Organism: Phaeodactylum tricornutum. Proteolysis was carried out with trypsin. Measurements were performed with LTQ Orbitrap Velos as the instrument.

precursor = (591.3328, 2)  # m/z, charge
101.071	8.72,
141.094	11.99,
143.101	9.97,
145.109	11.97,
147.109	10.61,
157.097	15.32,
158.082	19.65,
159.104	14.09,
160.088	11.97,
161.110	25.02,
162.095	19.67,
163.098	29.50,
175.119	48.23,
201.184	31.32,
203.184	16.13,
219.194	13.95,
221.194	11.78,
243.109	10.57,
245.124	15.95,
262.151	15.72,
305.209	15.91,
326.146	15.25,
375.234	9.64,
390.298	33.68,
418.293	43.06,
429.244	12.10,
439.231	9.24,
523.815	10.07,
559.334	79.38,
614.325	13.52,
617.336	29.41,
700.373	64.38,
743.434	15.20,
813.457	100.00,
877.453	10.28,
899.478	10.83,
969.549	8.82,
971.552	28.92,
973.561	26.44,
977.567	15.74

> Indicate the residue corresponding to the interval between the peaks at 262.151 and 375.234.
A gap of 113.083 fits leucine or isoleucine (L/I), residue mass 113.084.

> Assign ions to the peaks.
175.119 [y1], 262.151 [y2], 375.234 [y3], 617.336 [y5], 418.293 [b1], 245.124 [y2-17], 700.373 [y6-64], 743.434 [b4-64], 390.298 [a1], 559.334 [precursor-64^2], 101.071 [imm Q]

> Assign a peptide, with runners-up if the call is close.
#1 [+304.2054]-IM[+15.9949]NQISR | confident